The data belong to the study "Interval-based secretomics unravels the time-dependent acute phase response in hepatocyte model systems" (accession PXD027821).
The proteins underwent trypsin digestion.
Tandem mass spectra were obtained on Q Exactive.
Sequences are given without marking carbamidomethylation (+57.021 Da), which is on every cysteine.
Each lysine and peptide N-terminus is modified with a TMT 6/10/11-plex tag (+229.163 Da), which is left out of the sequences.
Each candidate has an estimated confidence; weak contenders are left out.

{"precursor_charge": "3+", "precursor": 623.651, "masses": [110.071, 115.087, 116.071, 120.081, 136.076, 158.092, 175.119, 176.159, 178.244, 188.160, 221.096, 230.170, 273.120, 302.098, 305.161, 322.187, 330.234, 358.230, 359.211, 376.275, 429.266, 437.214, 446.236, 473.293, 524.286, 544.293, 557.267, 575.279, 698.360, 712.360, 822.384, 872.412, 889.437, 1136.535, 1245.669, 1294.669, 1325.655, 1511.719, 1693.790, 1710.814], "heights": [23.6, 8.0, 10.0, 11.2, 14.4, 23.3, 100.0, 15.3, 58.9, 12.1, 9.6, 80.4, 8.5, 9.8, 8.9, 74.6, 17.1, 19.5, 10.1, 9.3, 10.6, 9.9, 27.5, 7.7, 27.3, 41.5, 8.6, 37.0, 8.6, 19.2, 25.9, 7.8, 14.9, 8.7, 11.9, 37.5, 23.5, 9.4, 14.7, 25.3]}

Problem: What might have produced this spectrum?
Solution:
- QADYDKDEVGDR (99%)

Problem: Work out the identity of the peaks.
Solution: y1 at 175.119; y4 at 446.236; y5 at 575.279; y7²⁺ at 524.286; y9 at 1325.655; y11 at 1511.719; b1 at 358.230; b2 at 429.266; b3 at 544.293; b5 at 822.384; b7 at 1294.669; b8²⁺ at 712.360; y1-NH3 at 158.092; y2-NH3 at 273.120; y5-H2O at 557.267; a1 at 330.234; int DK at 473.293; immonium Y at 136.076; cleaved tag at 230.170

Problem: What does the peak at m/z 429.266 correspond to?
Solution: The signal at m/z 429.266 corresponds to b2, namely the first 2 residues (QA), charge 1+.

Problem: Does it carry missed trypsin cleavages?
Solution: n = 1; after K6.